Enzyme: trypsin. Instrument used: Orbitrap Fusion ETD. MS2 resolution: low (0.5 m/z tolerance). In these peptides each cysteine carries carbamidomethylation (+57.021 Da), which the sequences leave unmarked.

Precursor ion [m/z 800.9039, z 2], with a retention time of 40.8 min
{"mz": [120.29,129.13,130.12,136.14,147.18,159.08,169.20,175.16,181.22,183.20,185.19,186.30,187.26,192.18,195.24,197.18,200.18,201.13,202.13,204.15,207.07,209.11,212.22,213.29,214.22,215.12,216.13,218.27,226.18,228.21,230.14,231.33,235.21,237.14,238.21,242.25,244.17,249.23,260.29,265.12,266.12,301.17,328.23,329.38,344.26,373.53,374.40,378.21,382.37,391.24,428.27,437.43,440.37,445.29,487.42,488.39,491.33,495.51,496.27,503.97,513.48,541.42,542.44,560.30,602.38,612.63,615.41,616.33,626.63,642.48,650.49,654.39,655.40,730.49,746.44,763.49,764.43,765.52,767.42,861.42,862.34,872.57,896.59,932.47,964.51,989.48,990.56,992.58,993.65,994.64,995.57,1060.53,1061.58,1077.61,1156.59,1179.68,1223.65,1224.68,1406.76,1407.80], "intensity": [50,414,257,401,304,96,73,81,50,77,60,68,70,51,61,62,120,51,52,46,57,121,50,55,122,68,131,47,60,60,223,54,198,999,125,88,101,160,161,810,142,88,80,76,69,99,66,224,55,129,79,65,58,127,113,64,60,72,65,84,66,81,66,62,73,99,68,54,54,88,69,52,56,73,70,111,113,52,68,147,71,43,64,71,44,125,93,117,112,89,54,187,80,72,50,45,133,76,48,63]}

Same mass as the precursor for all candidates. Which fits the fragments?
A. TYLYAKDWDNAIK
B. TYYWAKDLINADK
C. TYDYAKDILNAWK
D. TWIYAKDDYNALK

Option A. Matched ions (b and y): 17 for A, 4 for B, 3 for C and 7 for D.

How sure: 99%
Annotation:
129.13: y1-H2O
136.14: immonium Y
147.18: y1
159.08: immonium W
237.14: a2
242.25: y2-H2O
260.29: y2
265.12: b2
378.21: b3
445.29: y4
541.42: b4
560.30: y5
612.63: y10++
746.44: y6
861.42: y7
862.34: y7 isotope
989.48: y8
990.56: y8 isotope
1060.53: y9
1061.58: y9 isotope
1156.59: b9
1223.65: y10
1224.68: y10 isotope